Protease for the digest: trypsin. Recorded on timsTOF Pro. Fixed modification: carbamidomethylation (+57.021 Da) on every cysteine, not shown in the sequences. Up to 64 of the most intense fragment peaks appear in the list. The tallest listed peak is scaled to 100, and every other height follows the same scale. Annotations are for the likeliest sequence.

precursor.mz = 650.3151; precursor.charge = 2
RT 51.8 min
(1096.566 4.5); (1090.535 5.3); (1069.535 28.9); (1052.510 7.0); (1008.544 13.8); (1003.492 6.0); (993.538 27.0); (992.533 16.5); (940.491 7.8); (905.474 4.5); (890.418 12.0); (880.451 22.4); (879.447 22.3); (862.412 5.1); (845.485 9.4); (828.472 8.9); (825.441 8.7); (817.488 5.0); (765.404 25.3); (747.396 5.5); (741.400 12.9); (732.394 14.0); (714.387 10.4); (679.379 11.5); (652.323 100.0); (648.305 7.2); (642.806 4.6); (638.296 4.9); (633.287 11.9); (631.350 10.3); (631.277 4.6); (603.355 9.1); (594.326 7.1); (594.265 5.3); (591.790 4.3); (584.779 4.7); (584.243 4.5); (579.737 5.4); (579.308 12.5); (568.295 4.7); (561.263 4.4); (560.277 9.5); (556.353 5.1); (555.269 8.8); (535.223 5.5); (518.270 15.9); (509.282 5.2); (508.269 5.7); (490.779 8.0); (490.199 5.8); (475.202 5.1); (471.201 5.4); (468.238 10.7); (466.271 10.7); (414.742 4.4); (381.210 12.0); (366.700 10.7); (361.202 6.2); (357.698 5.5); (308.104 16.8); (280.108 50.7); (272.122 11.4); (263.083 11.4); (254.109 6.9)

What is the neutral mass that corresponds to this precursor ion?
1298.616 Da, from (m/z − 1.00728) × 2.

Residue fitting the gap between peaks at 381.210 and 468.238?
Gap of 87.028 observed, consistent with residue mass 87.032 for serine (S).

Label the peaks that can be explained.
int. PSS-H2O 254.109; int. PSS 272.122; a2 280.108; b2 308.104; y3 381.210; y4 468.238; b4 535.223; y5 555.269; b5-NH3 631.277; b5 648.305; y6 652.323; y7-H2O 747.396; y7 765.404; y8-NH3 862.412; y8 879.447; y8 isotope 880.451; y9 992.533

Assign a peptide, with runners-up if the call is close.
- CFLNLPSSFSK	near certain, 99%

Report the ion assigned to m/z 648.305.
m/z 648.305 is identified as b5, representing the first 5 residues (CFLNL), charge 1+.

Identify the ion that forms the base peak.
The ion y6 accounts for m/z 652.323: the last 6 residues (PSSFSK), charge 1+.

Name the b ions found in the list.
b2, b4 and b5.

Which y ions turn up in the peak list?
y3, y4, y5, y6, y7, y8 and y9.